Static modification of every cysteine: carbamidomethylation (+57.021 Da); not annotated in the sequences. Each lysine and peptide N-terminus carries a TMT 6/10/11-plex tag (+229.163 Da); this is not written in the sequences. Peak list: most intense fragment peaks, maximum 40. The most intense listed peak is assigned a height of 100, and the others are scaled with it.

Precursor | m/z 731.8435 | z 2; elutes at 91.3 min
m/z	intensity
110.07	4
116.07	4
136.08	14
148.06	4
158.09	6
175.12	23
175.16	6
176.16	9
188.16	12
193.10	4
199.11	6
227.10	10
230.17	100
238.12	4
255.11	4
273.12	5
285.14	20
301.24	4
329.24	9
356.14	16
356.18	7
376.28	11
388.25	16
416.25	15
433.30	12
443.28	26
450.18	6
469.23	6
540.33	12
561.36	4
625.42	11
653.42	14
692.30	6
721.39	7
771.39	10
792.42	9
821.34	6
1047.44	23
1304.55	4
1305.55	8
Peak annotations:
175.12 → y_1
450.18 → y_3
692.30 → y_5
821.34 → y_6
1047.44 → y_8
416.25 → b_1
771.39 → b_4
158.09 → y_1-NH3
273.12 → y_2-NH3
388.25 → a_1
356.14 → int. PEE
469.23 → int. PEEL
230.17 → whole tag
Top hit: WPEELECDR - 0.99
Modifications: only the fixed ones
Calculated monoisotopic mass: 1461.6761 Da
Mass error: -2.5 ppm
Bond coverage: 5 of 8
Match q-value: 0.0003
Source protein: Frizzled-6 (FZD6, O60353)
Protein positions: 117-125
Taxon: Homo sapiens
Measured neutral mass: 1461.672 Da
Residues whose order the peaks leave open: P2-E3, L5-E6, C7-D8

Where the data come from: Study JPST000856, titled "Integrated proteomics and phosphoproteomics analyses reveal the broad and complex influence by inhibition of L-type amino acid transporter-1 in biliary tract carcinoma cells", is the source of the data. Origin (species): Homo sapiens. Four biliary tract cancer cell lines were treated with the LAT1-specific inhibitor JPH203 to examine changes in protein expression and phosphorylation signalling. Treated and control samples of each cell line were labelled with tandem mass tags and analysed as whole proteome and as IMAC-enriched phosphoproteome, each labelled set split into several fractions. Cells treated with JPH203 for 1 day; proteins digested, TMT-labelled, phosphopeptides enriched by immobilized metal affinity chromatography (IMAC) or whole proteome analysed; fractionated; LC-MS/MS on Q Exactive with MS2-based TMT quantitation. Digestion: trypsin. Mass spectrometer used: Q Exactive.